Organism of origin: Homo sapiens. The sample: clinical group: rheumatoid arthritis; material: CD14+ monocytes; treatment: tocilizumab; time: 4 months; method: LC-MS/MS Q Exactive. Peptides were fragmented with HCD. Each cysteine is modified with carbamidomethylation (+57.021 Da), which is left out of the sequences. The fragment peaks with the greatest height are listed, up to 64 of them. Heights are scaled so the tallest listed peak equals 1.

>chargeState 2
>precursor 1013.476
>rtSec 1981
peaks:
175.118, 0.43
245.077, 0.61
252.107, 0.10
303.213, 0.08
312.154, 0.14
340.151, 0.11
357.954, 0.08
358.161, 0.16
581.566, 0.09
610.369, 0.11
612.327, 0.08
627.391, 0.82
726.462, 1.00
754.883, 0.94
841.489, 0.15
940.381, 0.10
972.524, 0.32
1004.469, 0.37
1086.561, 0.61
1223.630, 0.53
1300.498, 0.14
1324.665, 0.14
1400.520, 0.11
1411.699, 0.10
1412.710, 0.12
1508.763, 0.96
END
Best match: EDICPSTHNMDVPNIKR (99%)
Elemental formula: C83H136N26O29S2 | Observed mass: 2024.937 Da
Assigned peaks: {"y1": 175.118, "y2": 303.213, "y5": 627.391, "y6": 726.462, "y7": 841.489, "y8": 972.524, "y9": 1086.561, "y10": 1223.630, "y10(2+)": 612.327, "y11": 1324.665, "y12": 1411.699, "y13": 1508.763, "y13(2+)": 754.883, "b2": 245.077, "b3": 358.161, "b8": 940.381, "b11": 1300.498, "y5-NH3": 610.369, "b3-H2O": 340.151, "parent-H2O(2+)": 1004.469, "internal HN": 252.107, "internal DVP": 312.154, "y12+i": 1412.710}